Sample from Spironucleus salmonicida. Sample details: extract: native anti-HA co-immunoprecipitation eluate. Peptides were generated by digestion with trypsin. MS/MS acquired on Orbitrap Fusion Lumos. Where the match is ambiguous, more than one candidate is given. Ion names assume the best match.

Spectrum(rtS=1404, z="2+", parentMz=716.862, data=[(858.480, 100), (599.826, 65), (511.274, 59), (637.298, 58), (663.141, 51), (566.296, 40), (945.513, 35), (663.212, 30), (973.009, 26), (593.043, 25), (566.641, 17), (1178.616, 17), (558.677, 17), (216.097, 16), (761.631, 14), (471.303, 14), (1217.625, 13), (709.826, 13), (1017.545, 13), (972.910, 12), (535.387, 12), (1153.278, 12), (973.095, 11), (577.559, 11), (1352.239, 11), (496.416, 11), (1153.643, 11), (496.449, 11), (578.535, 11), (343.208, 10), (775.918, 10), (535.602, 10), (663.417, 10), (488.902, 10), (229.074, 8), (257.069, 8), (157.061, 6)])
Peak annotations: 343.208 [y3 +PAR], 858.480 [y8], 945.513 [y9 +S], 1217.625 [y12 +SNA], 216.097 [b2 +TN]
Proposed peptide: TNSNASPAFLSPAR
Probability correct: 90%
Elemental formula: C61H97N19O21; Matched intensity: 22%; Cleavages seen: 4 of 13; Organism: Spironucleus salmonicida; Order not fixed by the main ion series: T1-N2, S3-A5, P7-S11, P12-R14